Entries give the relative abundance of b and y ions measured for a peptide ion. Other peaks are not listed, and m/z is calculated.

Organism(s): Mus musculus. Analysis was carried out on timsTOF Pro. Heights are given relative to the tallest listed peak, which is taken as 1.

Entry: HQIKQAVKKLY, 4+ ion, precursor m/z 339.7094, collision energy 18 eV
295.165,0.31 = y2
318.185,1.00 = b5²⁺
353.703,0.98 = b6²⁺
361.234,0.69 = y6²⁺
379.209,0.25 = b3
423.260,0.78 = y3
467.285,0.73 = b8²⁺
507.304,0.10 = b4
531.333,0.58 = b9²⁺
551.355,0.86 = y4
635.362,0.39 = b5
650.424,0.75 = y5
706.399,0.69 = b6
721.461,0.21 = y6
805.468,0.27 = b7
933.563,0.48 = b8

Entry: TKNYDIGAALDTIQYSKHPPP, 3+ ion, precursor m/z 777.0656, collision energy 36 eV
310.176,0.62 = y3
447.235,0.21 = y4
507.256,0.67 = b4
575.330,0.25 = y5
581.791,0.36 = b11²⁺
584.311,0.16 = y10²⁺
622.283,0.38 = b5
632.314,0.43 = b12²⁺
641.825,1.00 = y11²⁺
662.362,0.39 = y6
735.367,0.44 = b6
797.915,0.42 = y15²⁺
825.425,0.45 = y7
911.970,0.39 = y17²⁺
934.463,0.45 = b9
941.981,0.43 = b17²⁺
953.484,0.09 = y8
993.502,0.41 = y18²⁺
1010.510,0.61 = b18²⁺
1050.523,0.36 = y19²⁺
1059.037,0.06 = b19²⁺

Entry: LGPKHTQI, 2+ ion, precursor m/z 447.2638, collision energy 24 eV
361.208,0.13 = y3
396.261,0.29 = b4
498.267,0.22 = y4
533.319,0.32 = b5
626.362,0.16 = y5
634.367,0.24 = b6
723.415,0.44 = y6
762.426,0.27 = b7
780.436,1.00 = y7